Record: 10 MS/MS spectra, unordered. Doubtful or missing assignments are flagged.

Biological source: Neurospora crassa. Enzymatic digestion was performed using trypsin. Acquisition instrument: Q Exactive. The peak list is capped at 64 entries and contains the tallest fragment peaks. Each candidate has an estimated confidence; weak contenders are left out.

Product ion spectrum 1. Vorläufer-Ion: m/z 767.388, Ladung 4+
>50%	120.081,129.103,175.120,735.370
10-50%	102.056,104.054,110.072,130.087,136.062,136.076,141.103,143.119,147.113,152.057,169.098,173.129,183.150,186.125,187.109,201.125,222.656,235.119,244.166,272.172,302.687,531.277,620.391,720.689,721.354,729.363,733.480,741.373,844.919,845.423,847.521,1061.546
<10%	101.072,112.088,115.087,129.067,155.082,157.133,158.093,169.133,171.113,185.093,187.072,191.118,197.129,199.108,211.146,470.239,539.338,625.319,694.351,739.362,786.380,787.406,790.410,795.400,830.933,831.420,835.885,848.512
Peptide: DDGPVRPSSRGPTT(+79.97)PSVMSTLNLGLFKR at M+1, probability 25%; alternatively DDGPVRPSSRGPTTPS(+79.97)VMSTLNLGLFKR at M+1, probability 10%; alternatively DDGPVRPS(+79.97)SRGPTTPSVMSTLNLGLFKR at M+1, probability 10%; alternatively DDGPVRPSS(+79.97)RGPTTPSVMSTLNLGLFKR at M+1, probability 10%
What each peak is, assuming the first: 175.120 (y1), 620.391 (y5), 733.480 (y6), 847.521 (y7), 158.093 (y1-NH3), 795.400 (b16-H3PO4(2+)), 844.919 (b17-H3PO4(2+)), 104.054 (Imm-M), 112.088 (Imm-R-NH3), 120.081 (Imm-F), 845.423 (b17-H3PO4(2+) iso1)

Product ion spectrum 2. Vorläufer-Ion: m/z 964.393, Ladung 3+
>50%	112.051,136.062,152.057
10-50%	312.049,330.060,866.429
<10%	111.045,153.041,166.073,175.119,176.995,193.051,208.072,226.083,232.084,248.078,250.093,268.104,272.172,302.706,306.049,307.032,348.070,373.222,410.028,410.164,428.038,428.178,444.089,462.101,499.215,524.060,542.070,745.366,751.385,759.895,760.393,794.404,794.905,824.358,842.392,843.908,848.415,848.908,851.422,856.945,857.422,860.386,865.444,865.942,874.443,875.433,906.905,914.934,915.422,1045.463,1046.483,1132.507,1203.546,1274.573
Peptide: QTSQAAAS(+79.97)NPTS(+79.97)PSQAASGQDGNNSTPR at M+1, probability 50%; alternatively QTSQAAAS(+79.97)NPTSPS(+79.97)QAASGQDGNNSTPR at M+1, probability 10%; alternatively QTSQAAAS(+79.97)NPT(+79.97)SPSQAASGQDGNNSTPR at M+1, probability 5%; alternatively QTSQAAASNPTS(+79.97)PS(+79.97)QAASGQDGNNSTPR at M+1, probability 5%
What each peak is, assuming the first: 175.119 (y1), 272.172 (y2), 373.222 (y3), 745.366 (y7), 860.386 (y8), 1045.463 (y10), 1132.507 (y11), 1203.546 (y12), 1274.573 (y13), 428.178 (b4-NH3), 499.215 (b5-NH3)

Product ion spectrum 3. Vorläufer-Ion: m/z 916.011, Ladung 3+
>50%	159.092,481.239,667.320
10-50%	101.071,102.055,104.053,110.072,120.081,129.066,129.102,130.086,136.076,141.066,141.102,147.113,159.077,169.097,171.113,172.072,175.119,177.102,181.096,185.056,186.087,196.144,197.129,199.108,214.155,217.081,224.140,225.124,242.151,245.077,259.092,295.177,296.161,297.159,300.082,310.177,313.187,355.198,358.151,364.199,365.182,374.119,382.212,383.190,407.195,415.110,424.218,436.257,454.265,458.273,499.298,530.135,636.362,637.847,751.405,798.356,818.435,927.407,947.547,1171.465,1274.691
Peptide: QLASVGFDDDS(+79.97)DDEDEEMWGNYK at M+1, probability 70%; alternatively QLAS(+79.97)VGFDDDSDDEDEEMWGNYK at M+1, probability 15%
Protein: Tyrosine specific protein phosphatases domain-containing protein (NCU06330, Q7SAA1)
Position in protein: 309-331
Organism: Neurospora crassa
What each peak is, assuming the first: 147.113 (y1), 310.177 (y2), 424.218 (y3), 481.239 (y4), 667.320 (y5), 798.356 (y6), 927.407 (y7), 1171.465 (y9), 242.151 (b2), 313.187 (b3), 129.102 (y1-H2O), 130.086 (y1-NH3), 407.195 (y3-NH3), 224.140 (b2-H2O), 225.124 (b2-NH3), 295.177 (b3-H2O), 296.161 (b3-NH3), 382.212 (b4-H2O), 383.190 (b4-NH3), 101.071 (a1), 214.155 (a2), 141.066 (int(AS-H2O)), 159.077 (int(AS)), 172.072 (int(GN)), 217.081 (int(DE-CO)), 245.077 (int(DE)), 259.092 (int(EE)), 358.151 (int(WGN)), 374.119 (int(EDE)), 102.055 (Imm-E), 104.053 (Imm-M), 120.081 (Imm-F), 136.076 (Imm-Y), 159.092 (Imm-W)

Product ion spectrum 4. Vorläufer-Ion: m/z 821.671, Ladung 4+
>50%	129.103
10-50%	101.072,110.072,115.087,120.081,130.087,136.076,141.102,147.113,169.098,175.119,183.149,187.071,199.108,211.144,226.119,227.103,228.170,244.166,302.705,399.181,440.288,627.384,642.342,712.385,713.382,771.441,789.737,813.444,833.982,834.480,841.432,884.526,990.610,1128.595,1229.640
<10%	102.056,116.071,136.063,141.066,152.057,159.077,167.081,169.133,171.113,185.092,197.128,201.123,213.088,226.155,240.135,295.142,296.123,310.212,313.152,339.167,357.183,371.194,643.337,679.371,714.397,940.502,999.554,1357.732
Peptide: ADLPEPES(+79.97)PKALATDPIVKTEDIGSPLLER at M+2, probability 70%; alternatively ADLPEPESPKALAT(+79.97)DPIVKTEDIGSPLLER at M+2, probability 20%
Protein: Ribonucleoside-diphosphate reductase large chain (rnr-1, Q9UW15)
Position in protein: 851-880
Organism: Neurospora crassa
What each peak is, assuming the first: 175.119 (y1), 627.384 (y5), 771.441 (y7), 884.526 (y8), 999.554 (y9), 1128.595 (y10), 1229.640 (y11), 1357.732 (y12), 679.371 (y12(2+)), 833.982 (y15(2+)), 713.382 (y20(3+)), 187.071 (b2), 159.077 (a2), 310.212 (int(PIV)), 102.056 (Imm-E), 834.480 (y15(2+) iso1)

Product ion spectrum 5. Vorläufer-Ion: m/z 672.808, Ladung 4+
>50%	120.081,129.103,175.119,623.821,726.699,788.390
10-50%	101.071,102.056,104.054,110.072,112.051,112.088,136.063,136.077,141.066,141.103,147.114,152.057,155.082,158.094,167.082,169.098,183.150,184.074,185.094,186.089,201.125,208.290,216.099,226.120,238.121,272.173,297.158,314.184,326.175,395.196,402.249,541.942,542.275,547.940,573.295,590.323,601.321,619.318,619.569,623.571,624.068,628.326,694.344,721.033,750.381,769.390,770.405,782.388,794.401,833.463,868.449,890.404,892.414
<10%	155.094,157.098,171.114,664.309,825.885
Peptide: KGGAPSLAADS(+79.97)RPSS(+79.97)VRPEAAMSER at M+1, probability 25%; alternatively KGGAPSLAADS(+79.97)RPS(+79.97)SVRPEAAMSER at M+1, probability 15%; alternatively KGGAPS(+79.97)LAADS(+79.97)RPSSVRPEAAMSER at M+1, probability 10%; alternatively KGGAPSLAADSRPS(+79.97)S(+79.97)VRPEAAMSER at M+1, probability 10%
What each peak is, assuming the first: 175.119 (y1), 664.309 (y6), 890.404 (y8), 573.295 (y10(2+)), 314.184 (b4), 868.449 (b10), 158.094 (y1-NH3), 169.098 (b2-NH3), 226.120 (b3-NH3), 297.158 (b4-NH3), 102.056 (Imm-E), 104.054 (Imm-M), 112.088 (Imm-R-NH3)

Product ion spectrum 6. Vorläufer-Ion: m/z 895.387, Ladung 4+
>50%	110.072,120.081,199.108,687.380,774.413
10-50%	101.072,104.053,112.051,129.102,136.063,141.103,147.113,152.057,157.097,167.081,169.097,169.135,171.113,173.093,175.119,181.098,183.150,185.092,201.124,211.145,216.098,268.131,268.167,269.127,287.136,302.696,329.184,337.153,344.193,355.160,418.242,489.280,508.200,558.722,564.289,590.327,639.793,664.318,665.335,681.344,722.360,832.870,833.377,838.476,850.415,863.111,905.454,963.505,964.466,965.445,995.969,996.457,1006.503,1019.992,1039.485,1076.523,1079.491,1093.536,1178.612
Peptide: TPSS(+79.97)PSLNHDFFSDMSTHTNNSSTMSPTAGSVR at M+1, probability 40%; alternatively T(+79.97)PSSPSLNHDFFSDMSTHTNNSSTMSPTAGSVR at M+1, probability 15%; alternatively TPS(+79.97)SPSLNHDFFSDMSTHTNNSSTMSPTAGSVR at M+1, probability 15%; alternatively TPSSPS(+79.97)LNHDFFSDMSTHTNNSSTMSPTAGSVR at M+1, probability 10%
What each peak is, assuming the first: 175.119 (y1), 418.242 (y4), 489.280 (y5), 590.327 (y6), 687.380 (y7), 344.193 (y7(2+)), 774.413 (y8), 905.454 (y9), 1006.503 (y10), 1093.536 (y11), 199.108 (b2), 558.722 (b10(2+)), 181.098 (b2-H2O), 268.131 (b3-H2O), 355.160 (b4-H3PO4), 171.113 (a2), 157.097 (int(PS-CO)), 167.081 (int(PS-H2O)), 173.093 (int(TA)), 185.092 (int(PS)), 201.124 (int(SL)), 216.098 (int(TN)), 104.053 (Imm-M), 110.072 (Imm-H), 120.081 (Imm-F)

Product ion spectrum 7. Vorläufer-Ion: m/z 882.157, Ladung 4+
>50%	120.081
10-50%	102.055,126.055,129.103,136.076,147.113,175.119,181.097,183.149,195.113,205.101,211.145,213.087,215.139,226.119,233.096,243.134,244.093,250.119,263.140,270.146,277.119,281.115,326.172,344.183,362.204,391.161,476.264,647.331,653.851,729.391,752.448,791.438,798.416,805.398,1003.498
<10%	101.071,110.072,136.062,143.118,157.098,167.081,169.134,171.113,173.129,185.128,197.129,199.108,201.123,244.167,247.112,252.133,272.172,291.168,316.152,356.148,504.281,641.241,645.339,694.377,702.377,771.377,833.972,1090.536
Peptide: LETMFENYPPPEEIKS(+79.97)PVATFKS(+79.97)PQAAAGSK at M+1, probability 60%; alternatively LETMFENYPPPEEIKSPVAT(+79.97)FKS(+79.97)PQAAAGSK at M+1, probability 20%; alternatively LETMFENY(+79.97)PPPEEIKSPVATFKS(+79.97)PQAAAGSK at M+1, probability 5%
Protein: PHD-type domain-containing protein (NCU00070, Q7RX80)
Position in protein: 156-186
Organism: Neurospora crassa
What each peak is, assuming the first: 147.113 (y1), 291.168 (y3), 362.204 (y4), 504.281 (y6), 729.391 (y8), 243.134 (b2), 344.183 (b3), 129.103 (y1-H2O), 798.416 (y9-H3PO4), 326.172 (b3-H2O), 215.139 (a2), 356.148 (int(PEE)), 391.161 (int(FEN)), 694.377 (int(PPEEIK)), 101.071 (Imm-Q), 102.055 (Imm-E), 120.081 (Imm-F), 136.076 (Imm-Y)

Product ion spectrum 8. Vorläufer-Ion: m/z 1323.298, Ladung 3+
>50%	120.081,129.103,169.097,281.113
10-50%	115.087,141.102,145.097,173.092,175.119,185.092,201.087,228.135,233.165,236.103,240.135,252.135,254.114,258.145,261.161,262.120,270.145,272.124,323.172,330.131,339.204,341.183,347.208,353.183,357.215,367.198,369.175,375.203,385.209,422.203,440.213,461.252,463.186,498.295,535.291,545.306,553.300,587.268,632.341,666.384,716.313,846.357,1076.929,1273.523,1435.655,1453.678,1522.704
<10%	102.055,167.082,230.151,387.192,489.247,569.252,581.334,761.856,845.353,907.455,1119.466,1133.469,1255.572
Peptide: TAPAPSSIITSAPYSDLTETLTKS(+79.97)PTSSSSSSTSPATTR at M+2, probability 70%
What each peak is: 175.119 (y1), 545.306 (y5), 632.341 (y6), 367.198 (y7(2+)), 907.455 (y9), 1255.572 (y13), 1453.678 (y15), 173.092 (b2), 270.145 (b3), 341.183 (b4), 1435.655 (y15-H2O), 1522.704 (y16-H3PO4), 761.856 (y16-H3PO4(2+)), 252.135 (b3-H2O), 323.172 (b4-H2O), 145.097 (a2), 240.135 (int(APA)), 254.114 (int(PSS-H2O)), 272.124 (int(PSS)), 353.183 (int(PAPS)), 385.209 (int(PSSI)), 440.213 (int(PAPSS)), 463.186 (int(PYSD)), 498.295 (int(PSSII)), 553.300 (int(PAPSSI)), 102.055 (Imm-E)

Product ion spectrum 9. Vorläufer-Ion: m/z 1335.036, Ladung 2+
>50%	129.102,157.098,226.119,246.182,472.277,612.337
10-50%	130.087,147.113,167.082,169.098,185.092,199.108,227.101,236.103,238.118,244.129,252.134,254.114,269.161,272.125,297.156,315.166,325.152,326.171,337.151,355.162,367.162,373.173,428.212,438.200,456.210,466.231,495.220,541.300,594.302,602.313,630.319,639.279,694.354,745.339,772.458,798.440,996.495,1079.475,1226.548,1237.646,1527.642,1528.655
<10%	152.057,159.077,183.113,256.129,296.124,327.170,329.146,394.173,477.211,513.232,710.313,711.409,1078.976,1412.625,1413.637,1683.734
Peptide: GVSAPSSTTGVDADDDES(+79.97)SVAS(+79.97)PEVK at M+2, probability 55%; alternatively GVSAPSST(+79.97)TGVDADDDESSVAS(+79.97)PEVK at M+2, probability 10%; alternatively GVSAPSSTT(+79.97)GVDADDDESSVAS(+79.97)PEVK at M+2, probability 10%; alternatively GVSAPSS(+79.97)TTGVDADDDESSVAS(+79.97)PEVK at M+2, probability 5%
What each peak is, assuming the first: 147.113 (y1), 246.182 (y2), 472.277 (y4), 639.279 (y5), 710.313 (y6), 157.098 (b2), 244.129 (b3), 315.166 (b4), 130.087 (y1-NH3), 541.300 (y5-H3PO4), 612.337 (y6-H3PO4), 711.409 (y7-H3PO4), 798.440 (y8-H3PO4), 226.119 (b3-H2O), 297.156 (b4-H2O), 129.102 (a2), 159.077 (int(SA)), 167.082 (int(PS-H2O)), 169.098 (int(AP)), 185.092 (int(PS)), 199.108 (int(PE-CO)), 227.101 (int(PE)), 238.118 (int(SAP-H2O)), 254.114 (int(PSS-H2O)), 256.129 (int(SAP)), 272.125 (int(PSS)), 326.171 (int(PEV)), 373.173 (int(PSST))

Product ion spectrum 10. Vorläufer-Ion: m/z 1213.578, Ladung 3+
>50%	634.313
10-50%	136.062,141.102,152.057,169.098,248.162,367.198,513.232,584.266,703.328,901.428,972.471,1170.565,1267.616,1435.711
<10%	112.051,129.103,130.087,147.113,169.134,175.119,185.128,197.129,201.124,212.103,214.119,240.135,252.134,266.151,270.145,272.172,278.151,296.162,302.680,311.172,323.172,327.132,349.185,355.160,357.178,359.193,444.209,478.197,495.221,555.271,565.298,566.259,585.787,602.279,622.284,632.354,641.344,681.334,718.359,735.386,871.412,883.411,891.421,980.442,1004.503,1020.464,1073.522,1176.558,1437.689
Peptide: SLGDASAPATS(+79.97)PTPDSGSPVIAAAPAPPTAPTPNDETK at M+2, probability 40%; alternatively SLGDASAPATSPTPDSGS(+79.97)PVIAAAPAPPTAPTPNDETK at M+2, probability 30%; alternatively SLGDASAPATSPT(+79.97)PDSGSPVIAAAPAPPTAPTPNDETK at M+2, probability 15%; alternatively SLGDASAPATSPTPDS(+79.97)GSPVIAAAPAPPTAPTPNDETK at M+2, probability 5%
Protein: Rho GTPase activator (NCU00553, Q7SF96)
Position in protein: 2-39
Organism: Neurospora crassa
What each peak is, assuming the first: 147.113 (y1), 248.162 (y2), 703.328 (y6), 901.428 (y8), 972.471 (y9), 1073.522 (y10), 1170.565 (y11), 585.787 (y11(2+)), 1267.616 (y12), 634.313 (y12(2+)), 1435.711 (y14), 718.359 (y14(2+)), 201.124 (b2), 444.209 (b5), 602.279 (b7), 871.412 (b10), 129.103 (y1-H2O), 130.087 (y1-NH3), 359.193 (y3-H2O), 883.411 (y8-H2O), 240.135 (b3-H2O), 355.160 (b4-H2O), 513.232 (b6-H2O), 584.266 (b7-H2O), 141.102 (int(AP-CO)), 169.098 (int(AP)), 169.134 (int(PV-CO)), 185.128 (int(IA)), 197.129 (int(PV)), 212.103 (int(PN)), 214.119 (int(AAA)), 252.134 (int(PAT-H2O)), 266.151 (int(PAP)), 270.145 (int(PAT)), 278.151 (int(PTP-H2O)), 296.162 (int(PTP)), 311.172 (int(AAAP)), 327.132 (int(PND)), 357.178 (int(LGDA)), 367.198 (int(APPT)), 565.298 (int(PPTAPT))